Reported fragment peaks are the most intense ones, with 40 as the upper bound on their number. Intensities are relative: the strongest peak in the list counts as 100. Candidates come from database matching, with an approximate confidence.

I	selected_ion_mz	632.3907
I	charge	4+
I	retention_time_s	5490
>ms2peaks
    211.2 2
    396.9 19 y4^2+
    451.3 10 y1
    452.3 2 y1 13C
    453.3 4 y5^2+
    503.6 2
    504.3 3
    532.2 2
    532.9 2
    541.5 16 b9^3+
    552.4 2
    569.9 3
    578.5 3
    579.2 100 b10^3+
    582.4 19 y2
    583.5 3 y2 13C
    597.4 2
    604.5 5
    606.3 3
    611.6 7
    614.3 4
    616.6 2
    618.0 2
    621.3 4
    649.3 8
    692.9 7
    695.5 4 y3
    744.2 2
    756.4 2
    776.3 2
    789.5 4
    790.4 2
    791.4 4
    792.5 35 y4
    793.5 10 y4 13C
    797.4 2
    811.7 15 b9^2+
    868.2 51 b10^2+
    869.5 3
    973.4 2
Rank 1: (+304.21)-RGLK(+304.21)PSC(+57.02)TIIPLMK(+304.21)
Conf.: 99%
PTMs: a TMTpro tag on the N-terminus, a TMTpro tag on K4, carbamidomethylation on C7 and a TMTpro tag on K14
Matched intensity: 78%
Bond coverage: 5 of 13
Protein match: Fatty acid synthase (FASN, P49327)
Species: Homo sapiens
Measured neutral mass: 2525.534 Da

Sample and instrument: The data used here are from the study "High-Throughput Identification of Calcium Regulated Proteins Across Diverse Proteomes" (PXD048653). Material from Homo sapiens was analysed. Experimental condition: strain: HEK293T; material: cell lysate, soluble fraction after heating; treatment: thermal gradient 42-62 °C (PISA); fraction: 2. The protease here was trypsin. Instrument: Orbitrap Eclipse, CID. Fragment m/z values are accurate only to about 0.5.